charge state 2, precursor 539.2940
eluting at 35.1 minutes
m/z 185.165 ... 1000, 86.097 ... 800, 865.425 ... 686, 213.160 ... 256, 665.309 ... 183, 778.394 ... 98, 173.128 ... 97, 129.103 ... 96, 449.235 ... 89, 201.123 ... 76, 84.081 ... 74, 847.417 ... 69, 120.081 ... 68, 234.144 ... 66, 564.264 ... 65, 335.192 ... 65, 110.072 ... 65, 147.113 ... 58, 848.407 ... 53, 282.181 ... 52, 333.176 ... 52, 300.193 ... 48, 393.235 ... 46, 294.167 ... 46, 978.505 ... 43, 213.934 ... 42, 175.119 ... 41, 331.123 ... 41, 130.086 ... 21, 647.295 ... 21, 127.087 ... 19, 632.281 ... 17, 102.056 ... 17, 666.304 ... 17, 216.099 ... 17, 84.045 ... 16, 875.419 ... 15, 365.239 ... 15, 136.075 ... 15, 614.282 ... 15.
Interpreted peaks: y1 = 147.113, y2 = 234.144, y3 = 335.192, y4 = 449.235, y5 = 564.264, y6 = 665.309, y7 = 778.394, y8 = 865.425, y9 = 978.505, b2 = 213.160, b3 = 300.193, y1-18 = 129.103, y1-17 = 130.086, y6-18 = 647.295, y8-18 = 847.417, y8-17 = 848.407, b3-18 = 282.181, a2 = 185.165, internal-IS-28 = 173.128, internal-IS = 201.123, internal-NT = 216.099, internal-TDN = 331.123, immonium K-17 = 84.081, immonium L/I = 86.097
Peptide matches:
1. VISLTDNTSK 0.99
Elemental formula: C45H80N12O18 | Theoretical neutral mass: 1076.5714 Da | Bond coverage: 9 of 9 | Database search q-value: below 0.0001 | Precursor neutral mass: 1076.573 Da

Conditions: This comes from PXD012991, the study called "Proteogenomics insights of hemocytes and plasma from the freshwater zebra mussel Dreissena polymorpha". The material is from Dreissena polymorpha. Cleaved with trypsin. Analysis was carried out on Q Exactive.